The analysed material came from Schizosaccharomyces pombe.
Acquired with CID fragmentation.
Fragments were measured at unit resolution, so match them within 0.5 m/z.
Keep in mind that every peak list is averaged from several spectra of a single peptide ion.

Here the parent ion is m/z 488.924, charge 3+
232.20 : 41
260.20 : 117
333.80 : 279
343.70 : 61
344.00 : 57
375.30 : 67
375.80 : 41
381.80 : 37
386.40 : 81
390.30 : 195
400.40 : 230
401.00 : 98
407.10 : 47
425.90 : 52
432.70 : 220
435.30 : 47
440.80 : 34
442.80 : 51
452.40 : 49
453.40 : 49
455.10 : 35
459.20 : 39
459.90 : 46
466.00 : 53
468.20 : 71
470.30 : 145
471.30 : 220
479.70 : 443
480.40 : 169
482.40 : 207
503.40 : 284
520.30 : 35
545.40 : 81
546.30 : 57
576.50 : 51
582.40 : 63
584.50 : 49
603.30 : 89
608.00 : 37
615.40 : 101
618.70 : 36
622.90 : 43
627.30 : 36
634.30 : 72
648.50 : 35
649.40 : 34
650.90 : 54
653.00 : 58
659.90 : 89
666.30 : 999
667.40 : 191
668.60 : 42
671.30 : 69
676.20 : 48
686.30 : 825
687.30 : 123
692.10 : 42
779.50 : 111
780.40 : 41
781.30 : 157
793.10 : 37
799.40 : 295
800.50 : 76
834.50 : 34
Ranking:
- KLDEEALYQDLK (confidence 99%)
Molecular formula: C65H105N15O23 | Matched intensity: 56% | Cleavages seen: 6 of 11 | From protein: Uncharacterized protein C11D3.14c (SPAC11D3.14c, Q10093)
Peaks accounted for:
| m/z | ion |
|---|---|
| 260.20 | y2 |
| 333.80 | y5^2 |
| 343.70 | b6^2 |
| 375.30 | y3 |
| 390.30 | y6^2 |
| 400.40 | b7^2 |
| 425.90 | y7^2 |
| 468.20 | b4-H2O |
| 503.40 | y4 |
| 603.30 | b10^2 or y10-H2O^2 |
| 615.40 | b5 |
| 659.90 | b11^2 or y11-H2O^2 |
| 666.30 | y5 |
| 667.40 | y5 M+1 |
| 686.30 | b6 |
| 687.30 | b6 M+1 |
| 779.50 | y6 |
| 780.40 | y6 M+1 |
| 799.40 | b7 |
| 800.50 | b7 M+1 |